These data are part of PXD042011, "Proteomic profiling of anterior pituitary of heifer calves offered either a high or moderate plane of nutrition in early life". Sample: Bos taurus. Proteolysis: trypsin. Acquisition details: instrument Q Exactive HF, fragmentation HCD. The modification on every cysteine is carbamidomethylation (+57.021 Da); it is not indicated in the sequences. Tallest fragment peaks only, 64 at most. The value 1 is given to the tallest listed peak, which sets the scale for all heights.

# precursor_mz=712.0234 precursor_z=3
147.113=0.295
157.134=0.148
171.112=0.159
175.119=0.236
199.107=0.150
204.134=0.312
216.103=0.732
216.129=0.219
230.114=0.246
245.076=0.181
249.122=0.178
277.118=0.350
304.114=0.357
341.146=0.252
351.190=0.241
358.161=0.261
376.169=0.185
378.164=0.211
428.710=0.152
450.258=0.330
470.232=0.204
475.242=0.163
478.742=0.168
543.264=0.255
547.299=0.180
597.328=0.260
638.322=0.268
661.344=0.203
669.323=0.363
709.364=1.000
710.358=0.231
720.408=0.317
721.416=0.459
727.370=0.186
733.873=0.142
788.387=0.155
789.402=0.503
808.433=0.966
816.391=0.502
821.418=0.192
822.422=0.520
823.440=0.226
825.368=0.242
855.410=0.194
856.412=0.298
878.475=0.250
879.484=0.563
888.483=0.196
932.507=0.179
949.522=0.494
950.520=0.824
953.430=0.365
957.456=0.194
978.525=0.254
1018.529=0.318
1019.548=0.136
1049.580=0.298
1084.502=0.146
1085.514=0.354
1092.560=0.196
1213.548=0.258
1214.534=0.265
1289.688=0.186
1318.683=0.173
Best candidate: KYDYVFPENGLVAYRDGK
Probability: 0.99
Mods: none
Theoretical neutral mass: 2133.0531 Da
Error: -2.2 ppm
Bond coverage: 10 of 17
Species: Bos taurus
Residues the ladder does not order: K1-V5, P7-E8, Y14-D16
Assignments:
  147.11 y1
  204.13 y2
  638.32 y5
  709.36 y6
  808.43 y7
  978.53 y9
  1092.56 y10
  1318.68 y12
  669.32 b5
  816.39 b6
  1213.55 b10
  277.12 b4-NH3++
  957.46 b16-NH3++
  341.15 internal-PEN
  378.16 internal-DYV
Likely co-fragmented peptide: RGHVFEETQVAGTPMFVVK [z=3] - b3 351.19, b4 450.26, b5 597.33, y6 720.41, b7 855.41, y8 878.48, y9 949.52